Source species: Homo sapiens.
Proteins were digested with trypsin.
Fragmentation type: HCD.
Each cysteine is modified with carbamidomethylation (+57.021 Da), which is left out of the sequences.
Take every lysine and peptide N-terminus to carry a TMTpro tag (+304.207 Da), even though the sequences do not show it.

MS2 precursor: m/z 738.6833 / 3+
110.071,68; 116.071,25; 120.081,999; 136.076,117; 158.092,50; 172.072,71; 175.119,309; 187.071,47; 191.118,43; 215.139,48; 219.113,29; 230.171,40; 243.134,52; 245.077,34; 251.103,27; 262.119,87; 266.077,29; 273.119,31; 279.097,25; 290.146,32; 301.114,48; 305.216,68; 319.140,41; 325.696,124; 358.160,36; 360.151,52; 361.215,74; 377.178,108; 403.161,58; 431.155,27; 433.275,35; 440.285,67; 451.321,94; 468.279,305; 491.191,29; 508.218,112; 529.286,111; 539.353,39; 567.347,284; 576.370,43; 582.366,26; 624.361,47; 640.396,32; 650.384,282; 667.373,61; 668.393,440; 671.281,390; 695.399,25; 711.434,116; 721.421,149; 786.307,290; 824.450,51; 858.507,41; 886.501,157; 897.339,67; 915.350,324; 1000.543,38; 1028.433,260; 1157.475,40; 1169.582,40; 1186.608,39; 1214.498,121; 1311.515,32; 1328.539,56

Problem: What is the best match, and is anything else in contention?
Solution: YVTAFNGELEDYMSDR [confident]

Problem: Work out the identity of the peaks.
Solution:
- 120.081: imm. F
- 136.076: imm. Y
- 158.092: y1-NH3
- 172.072: NG internal
- 175.119: y1
- 187.071: GE internal
- 191.118: AF-CO internal
- 215.139: EL-CO internal
- 219.113: AF internal
- 243.134: EL internal
- 245.077: ED internal
- 251.103: DY-CO internal
- 262.119: FN internal
- 273.119: y2-NH3
- 279.097: DY internal
- 290.146: y2
- 301.114: NGE internal
- 305.216: tag ion
- 319.140: FNG internal
- 358.160: LED internal
- 360.151: y3-NH3
- 377.178: y3
- 440.285: a1
- 468.279: b1
- 491.191: y4-NH3
- 508.218: y4
- 539.353: a2
- 567.347: b2
- 640.396: a3
- 650.384: b3-H2O
- 668.393: b3
- 671.281: y5
- 721.421: b4-H2O
- 786.307: y6
- 858.507: a5
- 886.501: b5
- 897.339: y7-H2O
- 915.350: y7
- 1000.543: b6
- 1028.433: y8
- 1157.475: y9
- 1169.582: b8-NH3
- 1186.608: b8
- 1214.498: y10
- 1311.515: y11-NH3
- 1328.539: y11

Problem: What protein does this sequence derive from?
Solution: DNA repair protein XRCC1 (XRCC1, P18887), residues 565 to 580.